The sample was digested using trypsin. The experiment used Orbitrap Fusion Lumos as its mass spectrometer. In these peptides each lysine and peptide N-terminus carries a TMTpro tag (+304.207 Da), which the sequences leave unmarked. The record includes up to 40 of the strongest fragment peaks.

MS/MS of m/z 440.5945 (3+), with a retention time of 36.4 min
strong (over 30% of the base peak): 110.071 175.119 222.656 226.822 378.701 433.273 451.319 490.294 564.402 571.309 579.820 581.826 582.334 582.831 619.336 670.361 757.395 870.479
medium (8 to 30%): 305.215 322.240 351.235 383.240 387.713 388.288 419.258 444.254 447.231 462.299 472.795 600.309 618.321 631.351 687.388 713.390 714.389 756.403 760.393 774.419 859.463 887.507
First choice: QLSGGELRR
Confidence: almost certain
Competing matches: none close
Modified residues: only the fixed ones
Chemical formula: C49[13C]7H99N17[15N]2O17
Theoretical neutral mass: 1318.7642 Da
Precursor mass error: -1.9 ppm
Matched intensity: 32%
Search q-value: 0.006
Order not shown by the fragments: G4-E6, L7-R8
Identified fragments:
ion	m/z
y1	175.119
y3(2+)	222.656
intact tag	305.215
y7(2+)	387.713
b1	433.273
y8(2+)	444.254
y6-NH3	670.361
y6	687.388
y7-H2O	756.403
y7-NH3	757.395
y7	774.419
y8-NH3	870.479
y8	887.507